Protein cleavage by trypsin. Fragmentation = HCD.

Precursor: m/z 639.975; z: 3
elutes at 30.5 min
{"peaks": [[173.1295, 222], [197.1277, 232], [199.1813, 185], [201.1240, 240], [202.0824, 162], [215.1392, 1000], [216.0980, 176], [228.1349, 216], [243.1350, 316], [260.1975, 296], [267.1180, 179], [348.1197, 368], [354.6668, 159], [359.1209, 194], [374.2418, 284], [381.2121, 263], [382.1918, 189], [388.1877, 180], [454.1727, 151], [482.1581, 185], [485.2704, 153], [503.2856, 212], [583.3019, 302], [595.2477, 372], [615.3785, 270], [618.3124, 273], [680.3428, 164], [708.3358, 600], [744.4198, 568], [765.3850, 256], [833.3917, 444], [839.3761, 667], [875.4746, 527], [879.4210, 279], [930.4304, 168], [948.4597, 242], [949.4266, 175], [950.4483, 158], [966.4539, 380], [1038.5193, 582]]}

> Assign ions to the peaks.
201.12: a2+ | 202.08: internal SN | 228.13: internal NI | 260.20: y2+ | 354.67: b6++ | 359.12: internal DEN | 374.24: y3+ | 382.19: internal HLM | 485.27: y4-H2O+ | 503.29: y4+ | 595.25: b5+ | 618.31: y5+ | 680.34: a6+ | 708.34: b6+ | 765.39: y6+ | 839.38: b7+ | 879.42: y7+ | 948.46: y8-H2O+ | 949.43: y8-NH3+ | 966.45: y8+

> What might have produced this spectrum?
IDNDHLMISNFDENIK [99%]

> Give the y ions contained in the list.
y2, y3, y4, y5, y6, y7 and y8.

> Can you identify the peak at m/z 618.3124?
At m/z 618.3124 the ion is y5+, which denotes the last 5 residues (DENIK), charge 1+.

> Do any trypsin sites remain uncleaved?
No missed cleavages.

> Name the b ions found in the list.
b5, b6 and b7.